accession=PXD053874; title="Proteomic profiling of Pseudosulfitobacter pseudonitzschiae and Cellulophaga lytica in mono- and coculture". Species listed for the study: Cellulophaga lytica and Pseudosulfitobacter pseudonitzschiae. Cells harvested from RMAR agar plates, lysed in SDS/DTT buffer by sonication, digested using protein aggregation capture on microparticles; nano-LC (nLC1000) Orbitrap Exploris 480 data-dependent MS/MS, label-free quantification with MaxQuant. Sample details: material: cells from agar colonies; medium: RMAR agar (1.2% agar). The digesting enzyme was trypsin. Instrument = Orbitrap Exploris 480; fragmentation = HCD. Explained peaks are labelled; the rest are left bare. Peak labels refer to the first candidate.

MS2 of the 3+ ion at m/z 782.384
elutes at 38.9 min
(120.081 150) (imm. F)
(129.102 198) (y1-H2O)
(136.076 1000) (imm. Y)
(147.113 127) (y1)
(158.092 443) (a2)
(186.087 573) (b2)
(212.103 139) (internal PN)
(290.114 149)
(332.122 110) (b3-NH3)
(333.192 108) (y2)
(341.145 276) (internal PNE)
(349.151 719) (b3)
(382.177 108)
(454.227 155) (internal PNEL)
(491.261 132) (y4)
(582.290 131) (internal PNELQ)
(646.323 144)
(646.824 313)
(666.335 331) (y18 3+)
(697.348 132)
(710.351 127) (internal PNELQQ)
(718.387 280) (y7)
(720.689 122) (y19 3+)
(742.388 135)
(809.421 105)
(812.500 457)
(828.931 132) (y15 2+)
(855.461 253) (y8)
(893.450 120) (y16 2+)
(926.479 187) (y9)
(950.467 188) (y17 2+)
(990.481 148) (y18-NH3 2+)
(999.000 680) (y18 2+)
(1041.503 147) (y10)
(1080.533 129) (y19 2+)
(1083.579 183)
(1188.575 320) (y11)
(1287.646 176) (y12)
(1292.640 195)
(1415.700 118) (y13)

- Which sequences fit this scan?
  NAYPNELQQVFDAHGGISAWK (confidence 99%)